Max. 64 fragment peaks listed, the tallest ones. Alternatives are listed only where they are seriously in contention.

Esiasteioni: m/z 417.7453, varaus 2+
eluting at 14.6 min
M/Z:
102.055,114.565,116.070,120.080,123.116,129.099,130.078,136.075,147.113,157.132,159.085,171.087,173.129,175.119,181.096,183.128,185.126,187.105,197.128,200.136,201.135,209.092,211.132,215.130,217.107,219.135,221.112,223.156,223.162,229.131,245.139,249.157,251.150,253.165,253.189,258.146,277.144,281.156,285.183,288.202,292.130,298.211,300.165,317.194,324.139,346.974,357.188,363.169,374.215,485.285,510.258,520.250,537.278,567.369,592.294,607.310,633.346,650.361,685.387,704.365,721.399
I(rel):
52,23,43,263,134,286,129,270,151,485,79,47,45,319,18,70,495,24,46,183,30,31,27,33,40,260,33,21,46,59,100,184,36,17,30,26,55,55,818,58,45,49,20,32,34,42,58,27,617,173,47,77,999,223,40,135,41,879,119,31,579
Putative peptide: LALYGAAR
Probability correct: 99%
Calculated mass: 833.4759 Da | Precursor mass error: +0.1 ppm | Matched intensity: 53% | Order not shown by the fragments: none
Peak annotations:
y1: 175.12
y3: 317.19
y4: 374.22
y5: 537.28
y6: 650.36
y7: 721.40
b2: 185.13
b3: 298.21
y2-NH3: 229.13
y3-NH3: 300.17
y4-NH3: 357.19
y5-NH3: 520.25
a2: 157.13
internal-YGA: 292.13
internal-YGAA: 363.17
Y immonium: 136.08

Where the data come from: Digestion enzyme: trypsin.